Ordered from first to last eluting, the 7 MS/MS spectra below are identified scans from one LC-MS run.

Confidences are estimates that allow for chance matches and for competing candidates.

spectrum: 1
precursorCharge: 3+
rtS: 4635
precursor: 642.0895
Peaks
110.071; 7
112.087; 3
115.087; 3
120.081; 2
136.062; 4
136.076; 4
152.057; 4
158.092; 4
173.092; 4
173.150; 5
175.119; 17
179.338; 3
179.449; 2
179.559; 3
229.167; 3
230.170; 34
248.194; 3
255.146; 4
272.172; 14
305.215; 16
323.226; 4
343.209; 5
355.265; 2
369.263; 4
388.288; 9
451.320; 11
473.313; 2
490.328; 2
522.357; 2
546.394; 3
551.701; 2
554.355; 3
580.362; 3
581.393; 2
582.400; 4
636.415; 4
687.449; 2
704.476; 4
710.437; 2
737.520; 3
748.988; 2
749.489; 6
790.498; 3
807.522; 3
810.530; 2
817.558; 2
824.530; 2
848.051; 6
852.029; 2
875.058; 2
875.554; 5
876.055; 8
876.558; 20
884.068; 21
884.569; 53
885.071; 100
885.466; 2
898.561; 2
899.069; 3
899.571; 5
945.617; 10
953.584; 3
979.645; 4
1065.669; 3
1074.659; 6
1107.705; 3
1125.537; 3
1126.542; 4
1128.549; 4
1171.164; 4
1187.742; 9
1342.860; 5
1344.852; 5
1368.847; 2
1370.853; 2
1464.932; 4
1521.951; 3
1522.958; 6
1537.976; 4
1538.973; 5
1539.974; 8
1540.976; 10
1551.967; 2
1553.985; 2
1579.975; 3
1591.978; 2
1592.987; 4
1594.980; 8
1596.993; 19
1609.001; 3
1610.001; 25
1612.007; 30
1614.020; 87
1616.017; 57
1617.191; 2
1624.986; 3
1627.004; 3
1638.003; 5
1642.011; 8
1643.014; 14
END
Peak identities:
imm(R-NH3): 112.09
y1-NH3: 158.09
y1: 175.12
y2-NH3: 255.15
y2: 272.17
intact tag: 305.22
b1^2: 369.26
y5^2: 473.31
b3^2: 490.33
b4^2: 554.36
prec-NH3^3: 636.42
y3-NH3: 687.45
y3: 704.48
b1: 737.52
y4: 817.56
y5: 945.62
b3: 979.65
y6: 1074.66
b4: 1107.71
y7: 1187.74
Peptide candidates:
- [+304.2071]-K[+304.2071]LEQLK[+304.2071]PR, 0.90
Modifications: a TMTpro tag on the N-terminus, a TMTpro tag on K1 and a TMTpro tag on K6 | Mass error: +0.8 ppm

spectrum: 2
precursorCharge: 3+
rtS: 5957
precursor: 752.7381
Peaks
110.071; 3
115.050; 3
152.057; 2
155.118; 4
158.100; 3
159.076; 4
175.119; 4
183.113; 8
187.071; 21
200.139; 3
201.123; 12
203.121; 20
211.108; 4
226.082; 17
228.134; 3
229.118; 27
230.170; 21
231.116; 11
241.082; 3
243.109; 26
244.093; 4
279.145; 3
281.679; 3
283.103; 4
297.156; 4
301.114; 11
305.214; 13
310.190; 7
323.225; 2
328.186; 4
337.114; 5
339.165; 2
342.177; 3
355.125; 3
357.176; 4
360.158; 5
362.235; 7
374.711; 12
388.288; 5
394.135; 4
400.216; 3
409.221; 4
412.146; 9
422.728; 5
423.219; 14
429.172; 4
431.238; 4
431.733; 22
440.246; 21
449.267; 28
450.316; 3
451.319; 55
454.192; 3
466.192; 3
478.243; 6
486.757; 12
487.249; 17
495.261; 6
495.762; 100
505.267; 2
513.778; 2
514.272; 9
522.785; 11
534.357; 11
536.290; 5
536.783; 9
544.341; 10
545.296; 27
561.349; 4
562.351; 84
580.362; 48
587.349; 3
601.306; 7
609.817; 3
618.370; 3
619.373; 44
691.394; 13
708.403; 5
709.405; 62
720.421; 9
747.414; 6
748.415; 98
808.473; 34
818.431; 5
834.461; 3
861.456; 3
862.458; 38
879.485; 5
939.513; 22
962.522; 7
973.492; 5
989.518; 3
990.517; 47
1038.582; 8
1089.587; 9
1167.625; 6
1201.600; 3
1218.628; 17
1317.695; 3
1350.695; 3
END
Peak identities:
internal GE-CO: 159.08
internal SI-H2O: 183.11
internal GE: 187.07
internal QV-CO: 200.14
internal SI: 201.12
internal VM-CO: 203.12
internal VE-H2O: 211.11
internal EN-H2O: 226.08
internal QV: 228.13
internal VE: 229.12
internal VM: 231.12
internal NQ: 243.11
internal EN: 244.09
y2-H2O^2: 281.68
internal GEN-H2O: 283.10
internal GEN: 301.11
intact tag: 305.21
internal VEV: 328.19
internal QVE-H2O: 339.17
internal NQV: 342.18
internal QVE: 357.18
internal EVM: 360.16
b1: 362.24
internal GENQ: 429.17
b2: 449.27
y1: 451.32
a3: 534.36
b3-H2O: 544.34
b3: 562.35
y2: 580.36
b4: 619.37
y3-H2O: 691.39
y3: 709.41
a5: 720.42
b5: 748.42
y4: 808.47
a6: 834.46
b6: 862.46
y5: 939.51
a7: 962.52
b7-NH3: 973.49
b7: 990.52
y6: 1038.58
b8: 1089.59
y7: 1167.63
b9-NH3: 1201.60
b9: 1218.63
b10: 1317.70
Peptide candidates:
- [+304.2071]-GSIGENQVEVMVEEK[+304.2071], 0.99
Modifications: a TMTpro tag on the N-terminus and a TMTpro tag on K15 | Mass error: -1.8 ppm

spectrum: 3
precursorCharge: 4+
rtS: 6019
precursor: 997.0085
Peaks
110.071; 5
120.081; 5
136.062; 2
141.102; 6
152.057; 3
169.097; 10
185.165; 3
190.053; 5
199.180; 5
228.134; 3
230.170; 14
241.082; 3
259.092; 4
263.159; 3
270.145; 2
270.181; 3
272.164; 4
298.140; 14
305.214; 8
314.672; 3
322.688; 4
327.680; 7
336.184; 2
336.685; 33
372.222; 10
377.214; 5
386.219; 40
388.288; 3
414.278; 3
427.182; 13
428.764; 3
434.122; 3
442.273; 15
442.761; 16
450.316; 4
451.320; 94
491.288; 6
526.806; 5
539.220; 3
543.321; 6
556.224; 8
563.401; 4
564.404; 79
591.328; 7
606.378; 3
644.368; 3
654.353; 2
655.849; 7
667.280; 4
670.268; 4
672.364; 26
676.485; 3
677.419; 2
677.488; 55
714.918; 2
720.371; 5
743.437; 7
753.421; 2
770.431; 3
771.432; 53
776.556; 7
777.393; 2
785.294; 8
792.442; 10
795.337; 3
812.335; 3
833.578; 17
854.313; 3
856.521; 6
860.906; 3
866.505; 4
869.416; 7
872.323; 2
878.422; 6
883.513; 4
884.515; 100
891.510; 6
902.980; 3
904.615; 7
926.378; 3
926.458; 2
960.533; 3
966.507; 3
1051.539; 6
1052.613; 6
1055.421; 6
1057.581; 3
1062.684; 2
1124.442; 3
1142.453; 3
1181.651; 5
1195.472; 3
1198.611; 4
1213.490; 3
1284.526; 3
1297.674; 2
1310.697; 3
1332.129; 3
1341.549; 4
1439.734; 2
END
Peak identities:
imm(H): 110.07
internal PA-CO: 141.10
internal PA: 169.10
internal AGV: 228.13
internal EE-H2O: 241.08
internal EE: 259.09
b2-H2O^2: 263.16
internal GVL: 270.18
b2^2: 272.16
internal PAE: 298.14
intact tag: 305.21
b3-H2O^2: 327.68
b3^2: 336.69
b4-H2O^2: 377.21
b4^2: 386.22
a1: 414.28
internal PAEE: 427.18
b1: 442.27
b5^2: 442.76
y1: 451.32
b6^2: 491.29
b7^2: 526.81
b2: 543.32
internal PAEEE: 556.22
y2: 564.40
b8^2: 591.33
a3: 644.37
b3-H2O: 654.35
b9^2: 655.85
internal PAEEEN: 670.27
b3: 672.36
y3: 677.49
b10^2: 720.37
a4: 743.44
b4-H2O: 753.42
b4: 771.43
y4: 776.56
b11^2: 777.39
y5: 833.58
a5: 856.52
b5-H2O: 866.51
b13-H2O^2: 869.42
b13^2: 878.42
b5: 884.52
y6: 904.62
b14-NH3^2: 926.46
b7: 1052.61
y8: 1062.68
b8: 1181.65
b9: 1310.70
b24^2: 1332.13
b10: 1439.73
Peptide candidates:
- [+304.2071]-HTEVLPAEEENDSLGADGTHGAGAMESAAGVLIK[+304.2071], 0.99
Modifications: a TMTpro tag on the N-terminus and a TMTpro tag on K34 | Mass error: +0.4 ppm

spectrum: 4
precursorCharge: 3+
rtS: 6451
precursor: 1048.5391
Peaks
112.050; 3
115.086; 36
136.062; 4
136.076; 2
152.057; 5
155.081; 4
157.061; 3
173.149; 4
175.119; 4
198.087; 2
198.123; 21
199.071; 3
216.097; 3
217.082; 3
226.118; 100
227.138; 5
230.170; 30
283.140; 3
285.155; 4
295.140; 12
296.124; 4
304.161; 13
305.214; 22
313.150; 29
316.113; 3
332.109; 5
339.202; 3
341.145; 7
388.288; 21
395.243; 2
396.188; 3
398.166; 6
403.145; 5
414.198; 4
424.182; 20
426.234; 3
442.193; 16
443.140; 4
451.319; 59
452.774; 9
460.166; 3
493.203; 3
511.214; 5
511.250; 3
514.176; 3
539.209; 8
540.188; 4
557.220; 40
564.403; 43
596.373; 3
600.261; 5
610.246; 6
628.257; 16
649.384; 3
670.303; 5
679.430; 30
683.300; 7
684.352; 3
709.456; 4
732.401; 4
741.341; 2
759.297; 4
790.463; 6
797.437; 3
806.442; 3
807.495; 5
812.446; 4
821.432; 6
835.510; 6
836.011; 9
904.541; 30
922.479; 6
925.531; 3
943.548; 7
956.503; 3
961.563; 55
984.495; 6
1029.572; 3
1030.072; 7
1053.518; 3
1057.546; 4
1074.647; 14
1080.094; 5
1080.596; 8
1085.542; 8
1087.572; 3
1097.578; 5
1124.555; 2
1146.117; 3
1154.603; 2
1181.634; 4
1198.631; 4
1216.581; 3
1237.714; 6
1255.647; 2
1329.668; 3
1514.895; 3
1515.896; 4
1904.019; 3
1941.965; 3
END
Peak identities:
imm(Y): 136.08
b2: 227.14
internal GPQ: 283.14
internal PQS-H2O: 295.14
intact tag: 305.21
internal PQS: 313.15
internal EDA: 316.11
internal SED: 332.11
internal LPQ: 339.20
internal PQD: 341.15
y4-H2O^2: 395.24
internal GPQD: 398.17
internal SEDA: 403.15
internal LPQS: 426.23
internal PQSE: 442.19
y1: 451.32
y5^2: 452.77
internal QSED: 460.17
internal PQSED: 557.22
y2: 564.40
internal PQSEDA: 628.26
internal TDK[+304.2071]: 649.38
y3: 679.43
internal K[+304.2071]YL: 709.46
y4-NH3: 790.46
y4: 807.50
internal TDK[+304.2071]Y: 812.45
y9^2: 835.51
y9^2+i: 836.01
y5: 904.54
y11^2: 943.55
y6: 961.56
y13^2: 1029.57
y13^2+i: 1030.07
y7: 1074.65
y14^2: 1080.09
y14^2+i: 1080.60
y8: 1237.71
Peptide candidates:
- [+42.0106]-ALPQSEDAMTGDTDK[+304.2071]YLGPQDLK[+304.2071], 0.99
Modifications: acetylation on the N-terminus, a TMTpro tag on K15 and a TMTpro tag on K23 | Mass error: -1.1 ppm

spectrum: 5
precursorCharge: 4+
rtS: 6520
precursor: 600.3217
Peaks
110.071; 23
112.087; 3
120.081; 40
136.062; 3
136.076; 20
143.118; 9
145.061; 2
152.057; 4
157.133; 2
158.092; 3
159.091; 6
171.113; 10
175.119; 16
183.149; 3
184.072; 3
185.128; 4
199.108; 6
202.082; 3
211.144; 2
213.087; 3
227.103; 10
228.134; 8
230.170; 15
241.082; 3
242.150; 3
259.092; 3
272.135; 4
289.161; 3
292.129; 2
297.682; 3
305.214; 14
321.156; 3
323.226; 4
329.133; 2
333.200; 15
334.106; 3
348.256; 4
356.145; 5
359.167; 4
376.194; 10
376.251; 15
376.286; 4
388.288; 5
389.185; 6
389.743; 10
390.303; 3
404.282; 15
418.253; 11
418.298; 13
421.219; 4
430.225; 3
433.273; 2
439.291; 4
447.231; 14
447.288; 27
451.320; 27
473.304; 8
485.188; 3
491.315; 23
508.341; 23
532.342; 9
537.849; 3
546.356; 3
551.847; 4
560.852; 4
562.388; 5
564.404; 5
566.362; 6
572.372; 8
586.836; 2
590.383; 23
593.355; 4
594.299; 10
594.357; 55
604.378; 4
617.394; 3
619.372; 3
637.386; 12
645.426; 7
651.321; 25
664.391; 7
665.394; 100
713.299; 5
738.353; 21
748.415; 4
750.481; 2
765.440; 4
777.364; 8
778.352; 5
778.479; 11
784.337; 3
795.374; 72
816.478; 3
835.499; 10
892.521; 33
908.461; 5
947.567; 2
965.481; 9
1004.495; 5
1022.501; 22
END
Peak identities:
intact tag: 305.21
a1: 376.29
b1: 404.28
y1: 451.32
b2-H2O: 473.30
b2: 491.32
y2: 508.34
a3: 562.39
b3-H2O: 572.37
b3: 590.38
y3-H2O: 619.37
y3: 637.39
y4-NH3: 748.42
y4: 765.44
b5: 816.48
Peptide candidates:
- [+304.2071]-VSVPEEELDAM[+15.9949]LQEGK[+304.2071], 0.99
Modifications: a TMTpro tag on the N-terminus, oxidation on M11 and a TMTpro tag on K16 | Mass error: -0.7 ppm

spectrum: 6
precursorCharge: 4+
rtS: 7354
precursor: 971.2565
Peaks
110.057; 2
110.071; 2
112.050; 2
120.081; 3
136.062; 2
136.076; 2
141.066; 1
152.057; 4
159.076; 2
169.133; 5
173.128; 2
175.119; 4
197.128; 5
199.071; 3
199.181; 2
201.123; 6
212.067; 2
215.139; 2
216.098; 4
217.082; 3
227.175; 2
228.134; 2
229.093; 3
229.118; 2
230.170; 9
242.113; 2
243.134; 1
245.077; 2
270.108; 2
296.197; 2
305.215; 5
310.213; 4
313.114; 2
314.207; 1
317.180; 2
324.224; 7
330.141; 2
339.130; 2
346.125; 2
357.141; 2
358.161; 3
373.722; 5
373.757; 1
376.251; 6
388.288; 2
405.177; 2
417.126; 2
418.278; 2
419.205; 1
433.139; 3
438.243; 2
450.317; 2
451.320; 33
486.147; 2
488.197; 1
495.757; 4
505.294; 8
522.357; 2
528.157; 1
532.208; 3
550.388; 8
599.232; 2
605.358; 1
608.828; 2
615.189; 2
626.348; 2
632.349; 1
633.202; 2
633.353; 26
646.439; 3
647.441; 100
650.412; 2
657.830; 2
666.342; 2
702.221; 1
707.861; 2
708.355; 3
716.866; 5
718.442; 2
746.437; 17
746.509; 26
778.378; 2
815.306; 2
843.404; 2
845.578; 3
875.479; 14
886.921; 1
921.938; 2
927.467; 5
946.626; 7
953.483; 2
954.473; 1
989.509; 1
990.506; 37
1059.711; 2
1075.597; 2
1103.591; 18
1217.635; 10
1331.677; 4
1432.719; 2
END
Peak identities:
internal TG-H2O: 141.07
internal TG: 159.08
internal VP-CO: 169.13
internal SL-CO: 173.13
internal VP: 197.13
internal ES-H2O: 199.07
internal LL-CO: 199.18
internal SL: 201.12
internal IT: 215.14
internal NT: 216.10
internal ES: 217.08
internal LL: 227.18
internal IN: 228.13
internal NN: 229.09
internal DI: 229.12
internal IE: 243.13
internal ED: 245.08
internal VVP: 296.20
intact tag: 305.22
internal SLL: 314.21
y3^2: 324.22
internal NNT: 330.14
internal SEE: 346.13
internal IED: 358.16
y4^2: 373.76
b1: 376.25
internal EGDD: 417.13
y1: 451.32
b2: 505.29
y2: 550.39
a3: 605.36
b3: 633.35
y3: 647.44
a4: 718.44
b4: 746.44
y4: 746.51
y5: 845.58
b5: 875.48
y6: 946.63
b6: 990.51
y7: 1059.71
a7: 1075.60
b7: 1103.59
b8: 1217.64
b9: 1331.68
b10: 1432.72
Peptide candidates:
- [+304.2071]-AEQIEDINNTGTESASEEGDDSLLITVVPVK[+304.2071], 0.99
Modifications: a TMTpro tag on the N-terminus and a TMTpro tag on K31 | Mass error: +1.1 ppm

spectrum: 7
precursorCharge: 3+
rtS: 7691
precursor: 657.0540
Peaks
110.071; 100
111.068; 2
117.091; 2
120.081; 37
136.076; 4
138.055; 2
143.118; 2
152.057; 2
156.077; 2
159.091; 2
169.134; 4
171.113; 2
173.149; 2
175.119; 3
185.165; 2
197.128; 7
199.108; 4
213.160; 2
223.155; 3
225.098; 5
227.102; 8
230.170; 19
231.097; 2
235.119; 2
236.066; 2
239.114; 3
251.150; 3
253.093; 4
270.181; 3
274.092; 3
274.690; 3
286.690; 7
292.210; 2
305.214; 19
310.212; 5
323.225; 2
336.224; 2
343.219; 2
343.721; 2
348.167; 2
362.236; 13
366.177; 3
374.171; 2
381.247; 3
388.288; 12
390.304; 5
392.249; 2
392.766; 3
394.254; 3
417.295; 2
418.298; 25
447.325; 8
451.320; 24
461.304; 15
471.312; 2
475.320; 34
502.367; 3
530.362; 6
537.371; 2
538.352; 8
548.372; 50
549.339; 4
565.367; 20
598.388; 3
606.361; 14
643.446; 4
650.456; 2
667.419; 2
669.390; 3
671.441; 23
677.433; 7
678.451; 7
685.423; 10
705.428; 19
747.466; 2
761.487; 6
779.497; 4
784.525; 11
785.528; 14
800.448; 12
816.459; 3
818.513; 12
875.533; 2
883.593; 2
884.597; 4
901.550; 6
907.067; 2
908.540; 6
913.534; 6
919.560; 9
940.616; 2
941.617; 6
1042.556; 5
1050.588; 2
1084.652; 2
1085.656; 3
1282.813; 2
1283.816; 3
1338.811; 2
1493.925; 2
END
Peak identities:
imm(H): 110.07
imm(F): 120.08
internal GVL: 270.18
intact tag: 305.21
internal HLD: 366.18
a1: 390.30
b1: 418.30
y1: 451.32
b2: 549.34
y2: 598.39
b3: 606.36
a4: 677.43
y3: 685.42
b4: 705.43
y4: 800.45
b5: 818.51
b6-H2O: 901.55
y5: 913.53
b6: 919.56
y6: 1050.59
Peptide candidates:
- [+304.2071]-IMGVLTHLDSFK[+304.2071], 0.99
Modifications: a TMTpro tag on the N-terminus and a TMTpro tag on K12 | Mass error: +1.9 ppm
Probably mixed in: [+304.2071]-LFITEFPK[+304.2071]PEFMSK[+304.2071] [z=4] - y2 538.35, b2 565.37, y3 669.39, b3 678.45, b4 779.50, y4 816.46, b5 908.54, y6 1042.56

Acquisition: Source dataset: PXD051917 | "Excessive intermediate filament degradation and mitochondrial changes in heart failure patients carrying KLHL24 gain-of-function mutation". Sample organism: Homo sapiens. The protease used was trypsin. Fragmentation by HCD; spectra measured on Orbitrap Exploris 480.